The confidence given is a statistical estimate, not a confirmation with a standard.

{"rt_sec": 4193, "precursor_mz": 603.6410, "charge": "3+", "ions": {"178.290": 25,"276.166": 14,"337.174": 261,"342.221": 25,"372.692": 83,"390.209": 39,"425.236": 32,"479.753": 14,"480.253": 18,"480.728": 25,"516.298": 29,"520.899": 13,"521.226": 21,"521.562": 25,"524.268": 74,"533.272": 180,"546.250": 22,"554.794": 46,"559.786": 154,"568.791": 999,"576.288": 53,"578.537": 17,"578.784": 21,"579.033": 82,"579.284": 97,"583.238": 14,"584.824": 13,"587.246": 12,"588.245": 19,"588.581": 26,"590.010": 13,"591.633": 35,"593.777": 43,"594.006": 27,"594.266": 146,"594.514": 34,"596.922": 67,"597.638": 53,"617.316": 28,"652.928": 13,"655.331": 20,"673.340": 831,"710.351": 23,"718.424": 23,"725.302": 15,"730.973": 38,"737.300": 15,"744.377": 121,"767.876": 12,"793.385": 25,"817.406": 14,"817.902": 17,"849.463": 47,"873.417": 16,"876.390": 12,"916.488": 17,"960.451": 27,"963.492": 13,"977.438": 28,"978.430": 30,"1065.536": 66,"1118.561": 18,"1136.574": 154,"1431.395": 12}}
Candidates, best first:
1) ASLHPVLMSEAPWNTR (99%)
Modifications: none; Monoisotopic mass: 1807.9039 Da; Error: -1.5 ppm; Backbone bonds with an ion: 9 of 15; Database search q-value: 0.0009; Species: Mus musculus; Precursor neutral mass: 1807.901 Da; Specificity: one end was not made by the enzyme; Order taken from the database: A1-L7
Peak identities: 568.791 b11++, 673.340 y5+, 337.174 y5++, 533.272 b10++, 559.786 b11-H2O++, 1136.574 b11+, 744.377 y6+, 372.692 y6++, 524.268 b10-H2O++, 1065.536 b10+, 576.288 y4+, 597.638 precursor-H2O+++, 849.463 b8+, 390.209 y3+, 425.236 b8++, 617.316 b12++, 960.451 y8+, 480.728 y8++, 710.351 b13++, 718.424 b7+, 546.250 y9++, 655.331 y5-H2O+, 1118.561 b11-H2O+, 817.902 b15++, 873.417 y7+, 817.406 y14-NH3++, 276.166 y2+

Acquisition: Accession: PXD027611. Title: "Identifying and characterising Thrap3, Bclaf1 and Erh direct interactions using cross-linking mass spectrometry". The sample originates from Mus musculus. Experimental condition: strain: mouse embryonic stem cells; material: nuclear extract; treatment: DSSO cross-linking; extract: anti-ARID1A immunoprecipitation, high-pH reversed-phase fractionated. Peptides were produced with trypsin as the protease. MS/MS on Orbitrap Fusion Lumos, fragmentation by CID.